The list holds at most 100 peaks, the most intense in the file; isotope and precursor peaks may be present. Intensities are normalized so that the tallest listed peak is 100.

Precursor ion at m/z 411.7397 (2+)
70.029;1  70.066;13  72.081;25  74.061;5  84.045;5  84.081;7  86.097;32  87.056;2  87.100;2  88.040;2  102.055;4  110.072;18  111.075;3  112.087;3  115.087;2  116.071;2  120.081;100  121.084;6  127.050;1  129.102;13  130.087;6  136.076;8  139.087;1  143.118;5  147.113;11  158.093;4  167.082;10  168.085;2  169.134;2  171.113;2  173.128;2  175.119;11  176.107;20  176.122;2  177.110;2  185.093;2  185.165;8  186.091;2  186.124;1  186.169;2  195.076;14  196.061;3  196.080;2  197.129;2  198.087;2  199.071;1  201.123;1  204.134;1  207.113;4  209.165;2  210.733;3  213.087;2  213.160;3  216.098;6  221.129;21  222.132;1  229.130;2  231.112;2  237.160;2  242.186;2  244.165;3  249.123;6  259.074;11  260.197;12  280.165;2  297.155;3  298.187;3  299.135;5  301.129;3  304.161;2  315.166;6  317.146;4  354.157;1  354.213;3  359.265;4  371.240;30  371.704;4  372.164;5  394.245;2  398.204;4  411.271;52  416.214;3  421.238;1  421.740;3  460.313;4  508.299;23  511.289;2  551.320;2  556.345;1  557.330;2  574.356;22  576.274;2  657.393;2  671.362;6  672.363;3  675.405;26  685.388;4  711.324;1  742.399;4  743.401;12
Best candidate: FTNTVLK 99%
Modifications: none
Formula: C38H63N9O11
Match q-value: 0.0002
From protein: Peptide/opine/nickel ABC uptake transporter, permease protein (appB, A0A060HH10)
Residues: 91-97
Protein's organism: Nitrososphaera viennensis
Annotation: 120.08 (F immonium); 86.10 (L/I immonium); 675.41 (y6); 72.08 (V immonium); 574.36 (y5); 221.13 (a2); 129.10 (y1-H2O); 260.20 (y2); 147.11 (y1); 185.17 (int. VL-CO); 84.08 (K-NH3 immonium); 121.08 (F immonium M+1); 216.10 (int. TN); 130.09 (y1-NH3); 315.17 (int. NTV); 249.12 (b2); 74.06 (T immonium); 299.14 (int. TNT-H2O); 460.31 (y4); 359.27 (y3); 317.15 (int. TNT); 213.16 (int. VL); 416.21 (int. TNTV); 297.16 (int. NTV-H2O); 198.09 (int. TN-H2O); 557.33 (y5-NH3); 87.06 (N immonium); 231.11 (b2-H2O); 173.13 (int. TV-CO); 186.17 (int. VL-CO M+1); 657.39 (y6-H2O); 242.19 (y2-H2O); 87.10 (L/I immonium M+1); 222.13 (a2 M+1); 556.35 (y5-H2O); 201.12 (int. TV)

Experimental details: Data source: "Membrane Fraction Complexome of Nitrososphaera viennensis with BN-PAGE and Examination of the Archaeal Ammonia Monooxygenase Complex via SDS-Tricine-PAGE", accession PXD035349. The sample material stems from Nitrososphaera viennensis EN76. Membrane fractions were isolated by ultracentrifugation, solubilised with DDM and separated by 3-12% BN-PAGE or 15% SDS-Tricine-PAGE. Gel bands were reduced, alkylated and digested with trypsin, chymotrypsin or GluC, then desalted on C18 StageTips. Analysis by nanoLC-MS/MS on a Q Exactive HF-X with HCD. Sample details: strain: EN76; material: membrane fraction; medium: freshwater medium with ammonium chloride and pyruvate; setting: continuous bioreactor culture; extract: n-dodecyl-beta-D-maltoside solubilised membrane proteins, gel bands. Enzyme used for proteolysis: trypsin. Peaks come from MaxQuant's processed lists, in which most multiply charged fragments are given as 1+.